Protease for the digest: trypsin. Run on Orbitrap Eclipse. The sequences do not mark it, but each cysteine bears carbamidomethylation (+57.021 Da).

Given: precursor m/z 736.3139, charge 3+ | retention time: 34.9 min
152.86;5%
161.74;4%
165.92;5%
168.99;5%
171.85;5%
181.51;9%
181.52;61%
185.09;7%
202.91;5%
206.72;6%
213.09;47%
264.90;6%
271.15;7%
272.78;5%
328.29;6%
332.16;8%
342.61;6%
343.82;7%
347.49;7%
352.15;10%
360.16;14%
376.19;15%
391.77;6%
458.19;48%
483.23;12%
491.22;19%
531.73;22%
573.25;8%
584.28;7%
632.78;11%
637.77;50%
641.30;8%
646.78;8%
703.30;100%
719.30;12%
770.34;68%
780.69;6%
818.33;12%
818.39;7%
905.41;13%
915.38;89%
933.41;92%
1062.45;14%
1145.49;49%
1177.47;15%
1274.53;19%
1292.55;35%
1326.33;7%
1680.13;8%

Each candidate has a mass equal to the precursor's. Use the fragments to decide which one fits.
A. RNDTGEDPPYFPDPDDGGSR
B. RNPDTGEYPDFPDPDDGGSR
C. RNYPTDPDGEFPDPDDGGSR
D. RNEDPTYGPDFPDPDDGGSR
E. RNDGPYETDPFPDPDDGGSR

Answer: B
The b and y ion matches total 14 for A, 23 for B, 14 for C, 18 for D and 17 for E.

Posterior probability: 99%
Fragment annotation:
185.09 internal PD-CO
213.09 internal PD
271.15 b2+
352.15 y7++
360.16 internal PDF
376.19 y4+
458.19 y9++
483.23 b4+
491.22 y5+
531.73 y10++
573.25 b10++
584.28 b5+
637.77 y12++
641.30 b6+
646.78 b11++
703.30 y7+
719.30 y13++
770.34 b7+
818.33 y8+
905.41 a8+
915.38 y9+
933.41 b8+
1062.45 y10+
1145.49 b10+
1177.47 y11+
1274.53 y12+
1292.55 b11+